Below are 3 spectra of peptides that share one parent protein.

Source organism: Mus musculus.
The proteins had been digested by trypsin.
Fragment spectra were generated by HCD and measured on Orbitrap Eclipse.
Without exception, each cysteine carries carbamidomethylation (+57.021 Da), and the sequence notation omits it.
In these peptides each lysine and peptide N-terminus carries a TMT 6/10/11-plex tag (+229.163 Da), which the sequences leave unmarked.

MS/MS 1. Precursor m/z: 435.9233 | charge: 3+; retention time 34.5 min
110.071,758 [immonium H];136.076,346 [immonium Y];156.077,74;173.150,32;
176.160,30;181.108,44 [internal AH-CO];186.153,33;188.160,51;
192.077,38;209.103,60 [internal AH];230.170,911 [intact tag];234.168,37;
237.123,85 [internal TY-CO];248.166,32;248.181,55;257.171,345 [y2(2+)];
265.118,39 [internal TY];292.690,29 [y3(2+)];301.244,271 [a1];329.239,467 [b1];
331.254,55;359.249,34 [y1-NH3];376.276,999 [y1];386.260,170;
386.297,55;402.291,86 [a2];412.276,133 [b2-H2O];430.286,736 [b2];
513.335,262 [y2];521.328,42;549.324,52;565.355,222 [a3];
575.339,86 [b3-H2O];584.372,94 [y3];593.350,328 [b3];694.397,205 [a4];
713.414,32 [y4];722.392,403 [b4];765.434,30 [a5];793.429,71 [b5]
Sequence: VTYEAHK
Assignment confidence: 0.99

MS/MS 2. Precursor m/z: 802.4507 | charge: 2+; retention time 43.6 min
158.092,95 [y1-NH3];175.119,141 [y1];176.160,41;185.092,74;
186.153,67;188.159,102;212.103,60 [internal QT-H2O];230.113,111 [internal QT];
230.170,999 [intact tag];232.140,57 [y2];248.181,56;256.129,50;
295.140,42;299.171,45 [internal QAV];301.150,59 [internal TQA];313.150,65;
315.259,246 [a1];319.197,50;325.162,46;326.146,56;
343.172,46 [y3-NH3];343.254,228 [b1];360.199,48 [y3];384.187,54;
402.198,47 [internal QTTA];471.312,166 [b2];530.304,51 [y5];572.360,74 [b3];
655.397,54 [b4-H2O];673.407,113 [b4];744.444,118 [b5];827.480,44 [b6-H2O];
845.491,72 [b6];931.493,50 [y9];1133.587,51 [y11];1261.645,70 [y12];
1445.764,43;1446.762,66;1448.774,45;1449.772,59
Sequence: IQTTATTQAVQGR
Assignment confidence: 0.99

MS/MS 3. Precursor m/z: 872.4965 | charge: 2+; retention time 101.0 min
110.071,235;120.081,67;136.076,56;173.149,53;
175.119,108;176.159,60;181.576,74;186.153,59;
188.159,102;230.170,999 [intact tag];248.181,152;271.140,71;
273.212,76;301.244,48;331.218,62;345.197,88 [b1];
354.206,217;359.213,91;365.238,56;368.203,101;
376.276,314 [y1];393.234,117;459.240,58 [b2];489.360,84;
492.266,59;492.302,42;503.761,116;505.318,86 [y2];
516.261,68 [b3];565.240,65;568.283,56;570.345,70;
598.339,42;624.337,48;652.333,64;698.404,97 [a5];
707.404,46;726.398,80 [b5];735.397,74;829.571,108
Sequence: DNGPLITLADEK
Assignment confidence: 0.99

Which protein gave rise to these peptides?
Neurobeachin (Nbea, Q9EPN1).